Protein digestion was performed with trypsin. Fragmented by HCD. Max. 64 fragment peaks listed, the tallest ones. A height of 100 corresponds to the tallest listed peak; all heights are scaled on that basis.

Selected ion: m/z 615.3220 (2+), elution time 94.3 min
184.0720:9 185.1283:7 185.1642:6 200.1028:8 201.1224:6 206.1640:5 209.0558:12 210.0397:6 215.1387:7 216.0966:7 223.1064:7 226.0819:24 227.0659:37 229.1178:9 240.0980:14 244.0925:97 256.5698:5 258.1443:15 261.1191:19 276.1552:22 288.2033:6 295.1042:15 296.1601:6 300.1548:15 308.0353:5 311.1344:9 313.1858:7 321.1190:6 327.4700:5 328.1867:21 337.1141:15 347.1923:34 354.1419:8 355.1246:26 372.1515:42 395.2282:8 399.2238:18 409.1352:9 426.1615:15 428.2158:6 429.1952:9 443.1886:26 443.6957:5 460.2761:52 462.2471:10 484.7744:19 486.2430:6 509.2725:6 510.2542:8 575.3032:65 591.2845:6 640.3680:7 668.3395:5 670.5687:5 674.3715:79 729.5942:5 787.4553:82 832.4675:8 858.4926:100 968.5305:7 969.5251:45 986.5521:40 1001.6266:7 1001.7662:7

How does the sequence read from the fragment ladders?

With m/z 615.3220 and charge 2+, the precursor has a neutral mass of 1228.629 Da.

y series, C-terminal residue first, counted from water plus a proton (19.018):
y2 276.1552: +257.1374 = a gap (could be E + K, or R + T, in either order)
y3 347.1923: +71.0371 = A
y4 460.2761: +113.0838 = L/I
y5 575.3032: +115.0271 = D
y6 674.3715: +99.0683 = V
y7 787.4553: +113.0838 = L/I
y8 858.4926: +71.0373 = A
y9 986.5521: +128.0595 = Q
Interval from the last y ion to the full peptide (MH+): 243.08 = a gap (could be D + Q, or E + N, or G + W, in either order)

Reading the b ions from the N-terminus, with a proton (1.007) as the start:
b2 244.0925: +243.0852 = a gap (could be D + Q, or E + N, or G + W, in either order)
b3 372.1515: +128.0590 = Q
b4 443.1886: +71.0371 = A

So far the sequence reads [243.0852]QALVDLA[257.1374], with masses in place of the unread parts. Each L may be isoleucine.

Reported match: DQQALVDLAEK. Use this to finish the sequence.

Gap 243.0852 -> DQ (243.086)
Gap 257.1374 -> EK (257.138)
Its calculated mass is 1228.630 Da, and the precursor gives 1228.629.

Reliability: very strong
Fragment ions: 276.1552 y2 | 347.1923 y3 | 460.2761 y4 | 575.3032 y5 | 674.3715 y6 | 787.4553 y7 | 858.4926 y8 | 986.5521 y9 | 244.0925 b2 | 372.1515 b3 | 443.1886 b4 | 258.1443 y2-H2O | 969.5251 y9-NH3 | 484.7744 y9-H2O 2+ | 226.0819 b2-H2O | 227.0659 b2-NH3 | 354.1419 b3-H2O | 355.1246 b3-NH3 | 426.1615 b4-NH3 | 216.0966 a2 | 185.1283 int(AL) | 200.1028 int(QA) | 201.1224 int(DL-CO) | 229.1178 int(DL) | 300.1548 int(DLA) | 313.1858 int(QAL) | 328.1867 int(LVD) | 399.2238 int(ALVD) | 429.1952 int(DLAE)